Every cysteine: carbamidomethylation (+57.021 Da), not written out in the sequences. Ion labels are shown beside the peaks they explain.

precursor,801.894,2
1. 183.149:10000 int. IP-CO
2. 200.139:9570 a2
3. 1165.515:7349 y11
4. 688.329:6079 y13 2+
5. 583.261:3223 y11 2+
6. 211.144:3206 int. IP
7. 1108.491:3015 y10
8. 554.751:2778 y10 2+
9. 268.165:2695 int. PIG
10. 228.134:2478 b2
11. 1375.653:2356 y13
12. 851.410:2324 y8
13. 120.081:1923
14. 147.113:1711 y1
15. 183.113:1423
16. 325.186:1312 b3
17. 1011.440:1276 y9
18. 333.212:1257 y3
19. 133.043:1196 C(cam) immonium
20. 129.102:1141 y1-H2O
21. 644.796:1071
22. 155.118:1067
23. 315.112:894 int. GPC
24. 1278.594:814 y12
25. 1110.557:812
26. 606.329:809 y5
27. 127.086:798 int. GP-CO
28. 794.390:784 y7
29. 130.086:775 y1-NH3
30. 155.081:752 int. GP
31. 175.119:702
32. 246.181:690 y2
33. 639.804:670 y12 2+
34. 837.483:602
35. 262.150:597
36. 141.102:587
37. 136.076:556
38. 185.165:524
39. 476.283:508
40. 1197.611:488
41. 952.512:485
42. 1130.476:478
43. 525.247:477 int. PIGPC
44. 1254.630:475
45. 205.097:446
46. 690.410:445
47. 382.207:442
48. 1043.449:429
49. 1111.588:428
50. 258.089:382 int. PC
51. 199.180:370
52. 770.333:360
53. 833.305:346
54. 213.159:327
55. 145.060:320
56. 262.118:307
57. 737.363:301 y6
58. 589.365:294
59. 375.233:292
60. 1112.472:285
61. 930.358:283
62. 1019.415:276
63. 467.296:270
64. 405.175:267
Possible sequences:
* NIPIGPCGGMCLSVK (very high)
Elemental formula: C67H115N19O20S3
Calculated monoisotopic mass: 1601.7728 Da
Share of listed intensity explained: 79%
Bond coverage: 12 of 14
Measured neutral mass: 1601.773 Da
Order not shown by the fragments: N1-I2, C11-L12

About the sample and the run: Taxon: Homo sapiens. Ion dissociation was performed by HCD.